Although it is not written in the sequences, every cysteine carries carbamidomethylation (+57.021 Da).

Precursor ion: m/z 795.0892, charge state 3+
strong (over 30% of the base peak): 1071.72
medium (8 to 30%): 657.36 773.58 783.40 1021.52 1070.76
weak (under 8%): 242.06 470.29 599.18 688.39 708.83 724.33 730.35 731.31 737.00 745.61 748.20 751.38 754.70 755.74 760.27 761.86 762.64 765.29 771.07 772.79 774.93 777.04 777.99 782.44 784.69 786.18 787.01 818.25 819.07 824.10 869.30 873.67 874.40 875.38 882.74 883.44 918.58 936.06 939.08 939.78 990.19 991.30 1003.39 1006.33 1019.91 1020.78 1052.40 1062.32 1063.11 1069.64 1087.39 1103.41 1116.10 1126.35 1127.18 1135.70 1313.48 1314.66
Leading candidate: IQTYLESTK[Label:13C(6)]PIIDLYEEMGK[Label:13C(6)]
Chance of being right: 0.99
Formula: C95[13C]12H171N23O35S
Calculated mass: 2382.2431 Da
Precursor mass error: +1.1 ppm
Intensity explained: 46%
Bond coverage: 12 of 19
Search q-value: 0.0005
From protein: UMP-CMP kinase (Cmpk1, Q9DBP5)
Protein's organism: Mus musculus
Neutral mass: 2382.246 Da
Labelled peaks:
m/z 470.29: y4
m/z 599.18: y5
m/z 875.38: y7
m/z 1103.41: y9
m/z 1313.48: y11
m/z 657.36: y11^2+
m/z 724.33: y12^2+
m/z 774.93: y13^2+
m/z 1021.52: y17^2+
m/z 1071.72: y18^2+
m/z 1135.70: y19^2+
m/z 242.06: b2
m/z 748.20: b6
m/z 1087.39: b18^2+
m/z 730.35: b6-18
m/z 1314.66: y11 isotope

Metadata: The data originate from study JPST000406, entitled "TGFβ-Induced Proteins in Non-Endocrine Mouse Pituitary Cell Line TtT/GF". The sample is from Mus musculus. Conditions of this sample: strain: TtT/GF; material: cultured cells; silac mix: vehicle (light) and TGFβ (heavy); fraction: fraction 4. The sample was digested using trypsin. The instrument was LTQ Orbitrap. Fragment masses are of low resolution, good to about 0.5 m/z.